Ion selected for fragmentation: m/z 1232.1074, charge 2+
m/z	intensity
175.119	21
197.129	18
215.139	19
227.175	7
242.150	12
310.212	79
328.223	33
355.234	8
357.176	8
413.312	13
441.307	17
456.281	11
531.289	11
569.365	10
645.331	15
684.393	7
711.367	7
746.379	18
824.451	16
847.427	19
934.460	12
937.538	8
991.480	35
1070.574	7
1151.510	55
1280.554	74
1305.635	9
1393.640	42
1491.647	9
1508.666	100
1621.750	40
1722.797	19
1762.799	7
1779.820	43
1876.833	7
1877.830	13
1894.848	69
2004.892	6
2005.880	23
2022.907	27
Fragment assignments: 175.119 y1 | 531.289 y4 | 645.331 y5 | 746.379 y6 | 847.427 y7 | 934.460 y8 | 991.480 y9 | 1151.510 y10 | 1280.554 y11 | 1393.640 y12 | 1508.666 y13 | 1621.750 y14 | 1722.797 y15 | 1779.820 y16 | 1894.848 y17 | 2022.907 y18 | 215.139 b2 | 328.223 b3 | 441.307 b4 | 569.365 b5 | 684.393 b6 | 1070.574 b10 | 1491.647 y13-NH3 | 1762.799 y16-NH3 | 1876.833 y17-H2O | 1877.830 y17-NH3 | 2004.892 y18-H2O | 2005.880 y18-NH3 | 197.129 b2-H2O | 310.212 b3-H2O | 824.451 b8-H2O | 937.538 b9-H2O | 413.312 a4 | 227.175 int. LL | 242.150 int. LQ | 355.234 int. LLQ | 357.176 int. LQN(+0.98) | 456.281 int. TLLQ
Proposed sequence: ITLLQN(+0.98)GTIDIEC(+57.02)GSTTNNLER 99%
Mods: deamidation on N6 and carbamidomethylation on C13; Formula: C101H171N29O40S; Calculated mass: 2462.1959 Da; Precursor error: +1.8 ppm; Bonds covered: 18 of 21; Source protein: ABC-type transporter, periplasmic component: PAAT family (H16_A0472, Q0KEE9); Location: 96-117; Species: Cupriavidus necator; Residues whose order the peaks leave open: I1-T2, N19-E21

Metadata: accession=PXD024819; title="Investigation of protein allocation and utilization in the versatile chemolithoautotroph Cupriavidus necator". Taxonomy: Cupriavidus necator H16. Sample details: strain: H16 (DSM 428); genome: GCA_000009285.2; material: whole cells; setting: chemostat steady state; medium: minimal medium, ammonium limitation (fructose carbon source); dilution rate: 0.25 per hour. Digestion of the proteins employed trypsin. Instrument and fragmentation method: Q Exactive HF, HCD.